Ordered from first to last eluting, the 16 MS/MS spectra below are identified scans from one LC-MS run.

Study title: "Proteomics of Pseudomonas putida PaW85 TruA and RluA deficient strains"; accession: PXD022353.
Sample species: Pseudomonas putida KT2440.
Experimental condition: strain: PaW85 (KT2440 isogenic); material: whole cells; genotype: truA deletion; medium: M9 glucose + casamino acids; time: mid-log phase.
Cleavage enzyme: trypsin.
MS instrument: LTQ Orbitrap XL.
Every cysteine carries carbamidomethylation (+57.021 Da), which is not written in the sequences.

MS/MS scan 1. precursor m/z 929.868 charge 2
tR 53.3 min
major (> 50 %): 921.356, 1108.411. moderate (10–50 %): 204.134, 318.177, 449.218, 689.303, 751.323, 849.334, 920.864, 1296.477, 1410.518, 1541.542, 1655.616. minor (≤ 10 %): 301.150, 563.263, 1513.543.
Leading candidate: SCREGVCGSDGMNMNGK (prob. 0.90)
Annotated peaks: {"204.134": "y(2)", "301.150": "y(3)-NH3", "318.177": "y(3)", "449.218": "y(4)", "563.263": "y(5)", "689.303": "b(6)", "751.323": "y(7)", "849.334": "b(7)", "920.864": "prec-H2O^2+", "921.356": "prec-NH3^2+", "1108.411": "b(10)", "1296.477": "b(12)", "1410.518": "b(13)", "1655.616": "b(15)"}

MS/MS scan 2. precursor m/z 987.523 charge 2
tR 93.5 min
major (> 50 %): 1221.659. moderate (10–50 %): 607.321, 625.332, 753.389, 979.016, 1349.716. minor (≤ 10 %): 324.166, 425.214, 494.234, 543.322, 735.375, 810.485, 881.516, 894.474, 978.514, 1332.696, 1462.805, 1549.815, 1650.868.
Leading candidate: VSHTSLQPGGEAPVAPSAIR (prob. 0.90)
Annotated peaks: {"324.166": "b(3)", "425.214": "b(4)", "494.234": "b(5)-H2O", "543.322": "y(5)", "607.321": "b(6)-H2O", "625.332": "b(6)", "735.375": "b(7)-H2O", "753.389": "b(7)", "810.485": "y(8)", "881.516": "y(9)", "894.474": "y(18)^2+", "978.514": "prec-H2O^2+", "979.016": "prec-NH3^2+", "1221.659": "y(13)", "1332.696": "y(14)-NH3", "1349.716": "y(14)", "1462.805": "y(15)", "1549.815": "y(16)", "1650.868": "y(17)"}

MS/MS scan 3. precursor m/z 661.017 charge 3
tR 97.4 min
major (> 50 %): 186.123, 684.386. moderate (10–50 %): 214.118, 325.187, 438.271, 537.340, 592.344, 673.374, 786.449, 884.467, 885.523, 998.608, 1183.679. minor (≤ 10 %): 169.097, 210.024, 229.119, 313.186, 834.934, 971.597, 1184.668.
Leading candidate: NVVEGDPSPDGQGTLVIKR (prob. 0.90)
Annotated peaks: {"186.123": "a(2)", "214.118": "b(2)", "229.119": "internal VE", "313.186": "b(3)", "592.344": "y(11)^2+", "684.386": "y(13)^2+", "834.934": "y(16)^2+", "884.467": "y(17)^2+", "971.597": "y(9)", "1183.679": "y(11)"}
Likely interfering peptide: NPILVIGAGANRK [z=2] - b(3) 325.187, b(4) 438.271, b(5) 537.340, y(7) 673.374, y(9) 885.523, y(10) 998.608

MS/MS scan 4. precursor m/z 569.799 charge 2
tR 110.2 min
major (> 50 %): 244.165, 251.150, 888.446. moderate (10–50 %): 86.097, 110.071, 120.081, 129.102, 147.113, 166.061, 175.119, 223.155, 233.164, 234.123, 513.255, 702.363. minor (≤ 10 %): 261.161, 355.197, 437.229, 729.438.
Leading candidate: LHWTIDEPK (prob. 0.99)
Annotated peaks: {"86.097": "immonium L/I", "110.071": "immonium H", "129.102": "y(1)-H2O", "147.113": "y(1)", "223.155": "a(2)", "244.165": "y(2)", "251.150": "b(2)", "355.197": "y(3)-H2O", "437.229": "b(3)", "513.255": "y(8)^2+", "702.363": "y(6)", "888.446": "y(7)"}

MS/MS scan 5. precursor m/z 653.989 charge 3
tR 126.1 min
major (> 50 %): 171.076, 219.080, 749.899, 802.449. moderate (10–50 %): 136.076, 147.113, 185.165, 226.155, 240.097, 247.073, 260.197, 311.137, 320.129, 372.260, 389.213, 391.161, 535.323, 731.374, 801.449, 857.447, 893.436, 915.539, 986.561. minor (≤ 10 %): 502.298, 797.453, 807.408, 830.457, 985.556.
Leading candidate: DMTNPAEKFEYVYPKK (prob. 0.90)
Annotated peaks: {"136.076": "immonium Y", "147.113": "y(1)", "219.080": "a(2)", "226.155": "internal PK", "247.073": "b(2)", "320.129": "a(3)", "372.260": "y(3)", "535.323": "y(4)", "749.899": "y(12)^2+", "797.453": "y(6)", "857.447": "y(14)^2+"}
Likely interfering peptide: TAM[Oxidation]AIDAIINQK [z=2] - y(3) 389.213, b(4) 391.161, y(4) 502.298, y(7) 801.449

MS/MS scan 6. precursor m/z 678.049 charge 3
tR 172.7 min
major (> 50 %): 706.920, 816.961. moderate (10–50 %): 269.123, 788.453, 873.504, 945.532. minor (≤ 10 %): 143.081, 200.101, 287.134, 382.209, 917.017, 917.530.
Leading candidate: AAGSIGYPLVVRPSYVLGGR (prob. 0.90)
Annotated peaks: {"143.081": "b(2)", "200.101": "b(3)", "269.123": "b(4)-H2O", "287.134": "b(4)", "382.209": "b(5)-H2O", "706.920": "y(13)^2+", "788.453": "y(14)^2+", "816.961": "y(15)^2+", "873.504": "y(16)^2+", "917.017": "y(17)^2+", "945.532": "y(18)^2+"}

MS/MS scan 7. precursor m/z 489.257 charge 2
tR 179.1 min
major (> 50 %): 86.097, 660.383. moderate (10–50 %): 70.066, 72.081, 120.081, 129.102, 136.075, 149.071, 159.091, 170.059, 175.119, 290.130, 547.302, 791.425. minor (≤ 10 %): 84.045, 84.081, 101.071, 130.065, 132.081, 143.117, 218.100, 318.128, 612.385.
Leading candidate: WMIQMLR (prob. 0.98)
Annotated peaks: {"84.045": "immonium Q-NH3", "86.097": "immonium L/I", "101.071": "immonium Q", "159.091": "immonium W", "175.119": "y(1)", "290.130": "a(2)", "318.128": "b(2)", "547.302": "y(4)", "660.383": "y(5)", "791.425": "y(6)"}

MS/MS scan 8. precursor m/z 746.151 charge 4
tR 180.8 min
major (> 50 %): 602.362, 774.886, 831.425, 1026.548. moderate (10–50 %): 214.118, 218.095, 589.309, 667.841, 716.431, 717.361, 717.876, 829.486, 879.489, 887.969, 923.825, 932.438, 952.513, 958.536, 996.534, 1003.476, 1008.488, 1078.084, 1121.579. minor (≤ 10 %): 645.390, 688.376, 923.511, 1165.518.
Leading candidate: NVNWQGKPVALLLDVGHNPHAAQYLAR (prob. 0.90)
Annotated peaks: {"214.118": "b(2)", "667.841": "y(12)^2+", "717.361": "y(13)^2+", "774.886": "y(14)^2+", "831.425": "y(15)^2+", "887.969": "y(16)^2+", "923.511": "y(25)^3+", "1026.548": "y(9)", "1078.084": "y(20)^2+"}

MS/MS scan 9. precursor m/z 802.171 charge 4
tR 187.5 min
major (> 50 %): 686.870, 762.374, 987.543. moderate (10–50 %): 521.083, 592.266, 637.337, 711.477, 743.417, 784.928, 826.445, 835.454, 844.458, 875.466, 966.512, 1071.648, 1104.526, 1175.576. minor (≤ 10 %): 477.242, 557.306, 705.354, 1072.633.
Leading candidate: IEQGRHPVVEQVLTTPFVANDLGLDNSTR (prob. 0.90)
Annotated peaks: {"477.242": "y(4)", "592.266": "y(5)", "637.337": "b(11)^2+", "686.870": "b(12)^2+", "705.354": "y(6)", "743.417": "b(13)^2+", "762.374": "y(7)", "784.928": "b(14)-H2O^2+", "835.454": "b(15)-H2O^2+", "844.458": "b(15)^2+", "875.466": "y(8)", "966.512": "b(17)^2+", "1104.526": "y(10)", "1175.576": "y(11)"}

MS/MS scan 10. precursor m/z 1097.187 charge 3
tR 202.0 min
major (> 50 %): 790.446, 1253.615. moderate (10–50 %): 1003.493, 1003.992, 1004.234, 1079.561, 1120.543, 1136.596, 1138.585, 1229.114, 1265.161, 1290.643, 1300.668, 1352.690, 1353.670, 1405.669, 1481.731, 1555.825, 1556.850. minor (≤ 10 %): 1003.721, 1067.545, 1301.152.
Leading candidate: FVLDSLRCEGLDCSGVEVDANYPTGFQLK (prob. 0.90)
Annotated peaks: {"790.446": "y(7)", "1067.545": "y(9)", "1120.543": "b(9)", "1138.585": "y(10)", "1253.615": "y(11)", "1290.643": "b(11)", "1352.690": "y(12)", "1405.669": "b(12)", "1481.731": "y(13)"}

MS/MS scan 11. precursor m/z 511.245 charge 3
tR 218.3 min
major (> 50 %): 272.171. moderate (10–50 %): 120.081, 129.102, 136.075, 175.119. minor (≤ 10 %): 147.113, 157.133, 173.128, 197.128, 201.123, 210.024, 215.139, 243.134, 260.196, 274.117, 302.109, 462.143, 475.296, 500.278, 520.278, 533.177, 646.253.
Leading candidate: DWCALADTVLDPR (prob. 0.99)
Annotated peaks: {"173.128": "internal TV-CO", "175.119": "y(1)", "201.123": "internal TV", "272.171": "y(2)", "274.117": "a(2)", "302.109": "b(2)", "462.143": "b(3)", "500.278": "y(4)", "533.177": "b(4)", "646.253": "b(5)"}

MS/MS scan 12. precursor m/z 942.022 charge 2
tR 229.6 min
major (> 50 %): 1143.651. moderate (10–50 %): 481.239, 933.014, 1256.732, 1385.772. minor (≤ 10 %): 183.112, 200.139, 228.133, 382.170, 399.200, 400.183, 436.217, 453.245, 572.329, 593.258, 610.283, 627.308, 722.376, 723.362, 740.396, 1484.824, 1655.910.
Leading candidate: QVGNVEIPQEAFLAVLR (prob. 0.90)
Annotated peaks: {"200.139": "a(2)", "228.133": "b(2)", "382.170": "b(4)-NH3", "399.200": "b(4)", "400.183": "internal GNVE", "481.239": "b(5)-NH3", "572.329": "y(10)^2+", "610.283": "b(6)-NH3", "627.308": "b(6)", "722.376": "b(7)-H2O", "723.362": "b(7)-NH3", "740.396": "b(7)", "933.014": "prec-H2O^2+", "1143.651": "y(10)", "1256.732": "y(11)", "1385.772": "y(12)", "1655.910": "y(15)"}

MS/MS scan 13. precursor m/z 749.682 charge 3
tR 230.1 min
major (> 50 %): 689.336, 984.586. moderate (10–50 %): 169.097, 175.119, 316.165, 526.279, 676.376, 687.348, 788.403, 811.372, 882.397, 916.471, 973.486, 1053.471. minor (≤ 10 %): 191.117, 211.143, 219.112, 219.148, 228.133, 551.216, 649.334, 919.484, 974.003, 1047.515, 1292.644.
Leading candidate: AIHMVEEGADFMQVYGFFR (prob. 0.90)
Annotated peaks: {"175.119": "y(1)", "228.133": "internal QV", "526.279": "y(4)", "689.336": "y(5)", "788.403": "y(6)", "916.471": "y(7)", "1047.515": "y(8)", "1053.471": "b(10)"}

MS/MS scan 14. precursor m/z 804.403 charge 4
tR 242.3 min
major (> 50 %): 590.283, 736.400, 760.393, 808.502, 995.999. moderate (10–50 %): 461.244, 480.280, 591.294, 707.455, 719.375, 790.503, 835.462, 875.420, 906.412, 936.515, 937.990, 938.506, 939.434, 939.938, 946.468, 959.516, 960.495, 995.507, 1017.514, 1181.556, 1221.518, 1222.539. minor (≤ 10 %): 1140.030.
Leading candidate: NLRLPITIEDALQHMEDCETVQQYLGK (prob. 0.90)
Annotated peaks: {"480.280": "y(4)", "707.455": "b(6)", "719.375": "y(6)-NH3", "736.400": "y(6)", "790.503": "b(7)-H2O", "808.502": "b(7)", "835.462": "y(7)", "936.515": "y(8)", "937.990": "b(16)^2+", "995.507": "b(17)^2+", "1140.030": "b(19)^2+", "1181.556": "b(20)-H2O^2+"}

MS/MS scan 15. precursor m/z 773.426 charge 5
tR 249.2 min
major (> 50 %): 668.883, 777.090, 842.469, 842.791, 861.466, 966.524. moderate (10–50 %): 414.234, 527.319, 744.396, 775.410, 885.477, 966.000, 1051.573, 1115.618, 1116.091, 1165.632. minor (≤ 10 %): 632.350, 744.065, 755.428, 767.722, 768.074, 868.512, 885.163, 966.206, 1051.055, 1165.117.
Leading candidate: ATQLLLDIVGGEAGPVVEAVSEQHLPQVAPVTLRAER (prob. 0.90)
Annotated peaks: {"414.234": "b(4)", "527.319": "b(5)", "668.883": "y(12)^2+", "744.065": "y(20)^3+", "755.428": "b(7)", "777.090": "y(21)^3+", "842.469": "y(23)^3+", "861.466": "y(24)^3+", "868.512": "b(8)", "885.163": "y(25)^3+", "966.524": "prec^4+", "1115.618": "y(20)^2+", "1165.117": "y(21)^2+"}

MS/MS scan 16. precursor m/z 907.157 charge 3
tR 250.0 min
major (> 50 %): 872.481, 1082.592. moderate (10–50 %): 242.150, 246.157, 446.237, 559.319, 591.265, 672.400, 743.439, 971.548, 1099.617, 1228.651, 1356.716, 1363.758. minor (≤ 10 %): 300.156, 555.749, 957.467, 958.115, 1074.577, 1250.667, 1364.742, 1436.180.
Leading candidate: SAVQSVGPKDLPALQEQVEAIIAEAR (prob. 0.99)
Annotated peaks: {"242.150": "internal LQ", "246.157": "y(2)", "300.156": "internal VEA", "446.237": "y(4)", "559.319": "y(5)", "672.400": "y(6)", "743.439": "y(7)", "872.481": "y(8)", "971.548": "y(9)", "1074.577": "y(20)^2+", "1082.592": "b(11)", "1099.617": "y(10)", "1228.651": "y(11)", "1250.667": "b(13)", "1356.716": "y(12)", "1363.758": "b(14)"}